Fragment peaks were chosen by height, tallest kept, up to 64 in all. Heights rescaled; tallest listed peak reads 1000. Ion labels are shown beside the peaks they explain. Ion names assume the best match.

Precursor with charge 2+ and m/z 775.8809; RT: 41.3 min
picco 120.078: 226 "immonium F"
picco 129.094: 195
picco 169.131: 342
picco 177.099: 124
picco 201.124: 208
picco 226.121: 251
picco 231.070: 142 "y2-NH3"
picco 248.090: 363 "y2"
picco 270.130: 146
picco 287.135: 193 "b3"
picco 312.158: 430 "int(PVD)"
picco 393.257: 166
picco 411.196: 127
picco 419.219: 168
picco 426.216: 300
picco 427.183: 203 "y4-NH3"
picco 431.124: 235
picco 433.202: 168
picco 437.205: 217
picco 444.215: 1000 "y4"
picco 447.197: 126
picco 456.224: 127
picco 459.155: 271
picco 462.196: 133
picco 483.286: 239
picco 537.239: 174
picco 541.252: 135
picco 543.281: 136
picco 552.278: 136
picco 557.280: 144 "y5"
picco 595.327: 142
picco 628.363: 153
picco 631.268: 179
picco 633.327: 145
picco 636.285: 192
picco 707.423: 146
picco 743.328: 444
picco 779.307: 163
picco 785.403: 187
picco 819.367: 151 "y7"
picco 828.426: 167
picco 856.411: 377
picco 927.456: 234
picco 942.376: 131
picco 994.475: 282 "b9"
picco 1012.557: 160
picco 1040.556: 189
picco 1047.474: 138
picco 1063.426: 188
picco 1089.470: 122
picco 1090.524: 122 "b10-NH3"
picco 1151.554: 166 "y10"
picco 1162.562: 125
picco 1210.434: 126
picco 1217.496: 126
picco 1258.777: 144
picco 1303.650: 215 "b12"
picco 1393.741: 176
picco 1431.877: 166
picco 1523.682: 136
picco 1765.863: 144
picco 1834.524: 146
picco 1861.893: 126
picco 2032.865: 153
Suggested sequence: ASQIQGFFDIPVDN
P(correct): 90%
Mods: none; Molecular formula: C70H103N17O23; Calculated mass: 1549.7413 Da; Bond coverage: 6 of 13; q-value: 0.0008; Neutral mass: 1549.747 Da

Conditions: The sample is from Homo sapiens. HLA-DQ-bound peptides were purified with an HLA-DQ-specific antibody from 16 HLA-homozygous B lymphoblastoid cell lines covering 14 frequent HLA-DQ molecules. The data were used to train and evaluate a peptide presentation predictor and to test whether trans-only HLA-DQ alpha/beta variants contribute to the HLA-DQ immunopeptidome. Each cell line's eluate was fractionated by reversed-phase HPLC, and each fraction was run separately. Sample details: run type: fraction series; strain: IHW09063; material: HLA-homozygous B lymphoblastoid cells; medium: RPMI with 15% fetal bovine serum and sodium pyruvate; extract: HLA-DQ-bound peptides (SPVL3 antibody affinity eluate); fraction: RP-HPLC fraction 25. The experiment did not involve protease digestion of the sample. The instrument in this experiment was TripleTOF 5600.